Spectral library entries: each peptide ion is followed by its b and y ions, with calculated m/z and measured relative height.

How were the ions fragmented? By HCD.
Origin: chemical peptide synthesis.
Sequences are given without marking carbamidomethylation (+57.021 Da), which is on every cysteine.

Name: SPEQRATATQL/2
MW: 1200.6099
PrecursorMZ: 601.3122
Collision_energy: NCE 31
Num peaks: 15
132.102 23 y1
185.092 28 b2
260.160 26 y2
385.693 11 b7^2
421.212 16 b8^2
471.736 23 b9^2
535.765 16 b10^2
598.294 12 b5
669.331 12 b6
770.379 40 b7
841.416 71 b8
888.490 20 y8
942.464 100 b9
1017.532 20 y9
1070.522 30 b10

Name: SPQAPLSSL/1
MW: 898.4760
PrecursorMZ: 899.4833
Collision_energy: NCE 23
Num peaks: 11
306.166 2 y3
313.151 4 b3
384.188 29 b4
481.241 3 b5
516.303 100 y5
587.340 25 y6
594.325 21 b6
681.357 20 b7
715.398 8 y7
768.389 16 b8
812.451 3 y8

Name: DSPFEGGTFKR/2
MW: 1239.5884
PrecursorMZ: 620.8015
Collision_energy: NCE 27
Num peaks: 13
175.119 3 y1
203.066 3 b2
300.119 2 b3
447.187 2 b4
471.246 3 y8^2
519.772 100 y9^2
563.288 20 y10^2
576.230 2 b5
608.352 3 y5
665.373 17 y6
794.416 11 y7
941.484 6 y8
1038.537 4 y9

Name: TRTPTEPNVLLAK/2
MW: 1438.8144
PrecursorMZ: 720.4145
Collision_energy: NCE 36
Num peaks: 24
147.113 34 y1
218.150 53 y2
258.156 8 b2
331.234 27 y3
343.677 2 b6^2
359.204 7 b3
392.203 11 b7^2
444.318 13 y4
449.225 32 b8^2
498.759 60 b9^2
541.316 3 y10^2
543.386 2 y5
555.301 7 b10^2
557.304 7 b5
611.843 1 b11^2
686.347 73 b6
754.482 8 y7
783.400 2 b7
897.442 100 b8
996.511 68 b9
1109.595 48 b10
1182.673 3 y11
1222.679 15 b11
1293.716 8 b12

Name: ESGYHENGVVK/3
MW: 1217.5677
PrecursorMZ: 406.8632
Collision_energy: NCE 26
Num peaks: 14
147.113 43 y1
173.128 2 y3^2
201.639 2 y4^2
246.181 40 y2
345.250 5 y3
391.711 83 y7^2
402.271 18 y4
473.243 34 y8^2
501.754 100 y9^2
516.314 12 y5
545.270 47 y10^2
574.226 2 b5
645.357 24 y6
782.416 13 y7

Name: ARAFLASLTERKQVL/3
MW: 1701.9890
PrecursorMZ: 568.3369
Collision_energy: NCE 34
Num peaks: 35
132.102 25 y1
223.629 1 b4^2
228.146 6 b2
231.170 23 y2
280.171 5 b5^2
299.183 4 b3
315.690 7 b6^2
322.216 4 y5^2
359.206 9 b7^2
386.737 2 y6^2
437.261 13 y7^2
446.251 44 b4
466.272 6 b9^2
487.324 4 y4
493.803 7 y8^2
537.319 7 y9^2
559.335 70 b5
572.838 4 y10^2
608.844 16 b11^2
629.380 5 y11^2
630.372 72 b6
672.891 89 b12^2
702.914 2 y12^2
717.404 100 b7
736.920 70 b13^2
738.433 9 y13^2
772.468 58 y6
786.454 12 b14^2
830.488 18 b8
873.515 74 y7
931.536 2 b9
986.599 14 y8
1060.579 5 b10
1073.631 17 y9
1144.668 5 y10

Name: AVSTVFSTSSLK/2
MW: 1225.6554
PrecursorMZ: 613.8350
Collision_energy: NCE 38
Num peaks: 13
147.113 24 y1
171.113 78 b2
258.145 11 b3
260.197 19 y2
347.229 27 y3
359.193 3 b4
434.261 35 y4
535.309 32 y5
622.341 57 y6
769.409 100 y7
868.477 29 y8
969.525 12 y9
1056.557 35 y10

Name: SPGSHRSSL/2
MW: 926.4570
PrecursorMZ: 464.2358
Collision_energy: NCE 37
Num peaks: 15
110.071 14 Imm-H
132.102 6 y1
185.092 12 b2
242.114 9 b3
300.167 4 y5^2
311.656 3 b6^2
343.683 6 y6^2
355.172 6 b7^2
372.193 3 y7^2
420.720 39 y8^2
462.267 9 y4
599.326 16 y5
686.358 26 y6
743.379 100 y7
840.432 5 y8

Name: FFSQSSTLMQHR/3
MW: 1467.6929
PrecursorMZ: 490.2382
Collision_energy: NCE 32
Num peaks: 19
175.119 43 y1
286.142 7 y4^2
295.144 31 b2
312.178 29 y2
342.684 6 y5^2
393.208 6 y6^2
436.724 10 y7^2
440.236 52 y3
480.240 22 y8^2
544.269 9 y9^2
571.277 100 y4
587.785 51 y10^2
597.267 6 b5
661.320 13 y11^2
684.361 53 y5
785.409 49 y6
872.441 61 y7
959.473 92 y8
1087.531 9 y9

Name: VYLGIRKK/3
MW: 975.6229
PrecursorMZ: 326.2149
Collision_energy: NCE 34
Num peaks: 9
147.113 7 y1
275.208 4 y2
301.211 7 y5^2
357.753 10 y6^2
431.309 6 y3
439.285 1 y7^2
544.393 7 y4
601.414 100 y5
714.498 25 y6